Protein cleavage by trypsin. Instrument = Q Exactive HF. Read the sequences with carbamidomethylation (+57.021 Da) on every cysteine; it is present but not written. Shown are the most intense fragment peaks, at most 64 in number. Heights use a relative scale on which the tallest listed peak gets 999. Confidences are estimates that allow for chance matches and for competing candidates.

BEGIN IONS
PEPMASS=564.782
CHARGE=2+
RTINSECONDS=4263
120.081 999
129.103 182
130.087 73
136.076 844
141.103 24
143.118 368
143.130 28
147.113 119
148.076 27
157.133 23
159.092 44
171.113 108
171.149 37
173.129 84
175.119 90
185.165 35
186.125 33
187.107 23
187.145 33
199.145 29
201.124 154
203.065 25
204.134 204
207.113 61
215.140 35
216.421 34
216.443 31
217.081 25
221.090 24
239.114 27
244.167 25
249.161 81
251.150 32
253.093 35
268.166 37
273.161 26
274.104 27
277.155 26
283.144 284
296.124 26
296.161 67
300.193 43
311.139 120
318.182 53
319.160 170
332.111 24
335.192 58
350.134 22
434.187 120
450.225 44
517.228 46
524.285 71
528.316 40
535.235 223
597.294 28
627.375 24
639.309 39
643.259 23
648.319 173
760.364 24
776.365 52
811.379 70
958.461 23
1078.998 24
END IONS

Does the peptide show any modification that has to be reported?
Nope.

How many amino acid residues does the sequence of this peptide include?
Its length is 10 residues.

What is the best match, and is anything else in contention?
GIFYITDDGK (confidence 99%)

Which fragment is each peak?
120.08 [Imm-F], 129.10 [y1-18], 130.09 [y1-17], 136.08 [Imm-Y], 143.12 [a2], 147.11 [y1], 171.11 [b2], 186.13 [y2-18], 187.11 [y2-17], 187.15 [IT-28 internal], 204.13 [y2], 215.14 [IT internal], 217.08 [TD internal], 249.16 [YI-28 internal], 277.16 [YI internal], 283.14 [FY-28 internal], 311.14 [FY internal], 318.18 [b3], 319.16 [y3], 332.11 [TDD internal], 434.19 [y4], 517.23 [y5-18], 535.24 [y5], 648.32 [y6], 811.38 [y7]

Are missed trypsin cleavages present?
None were missed.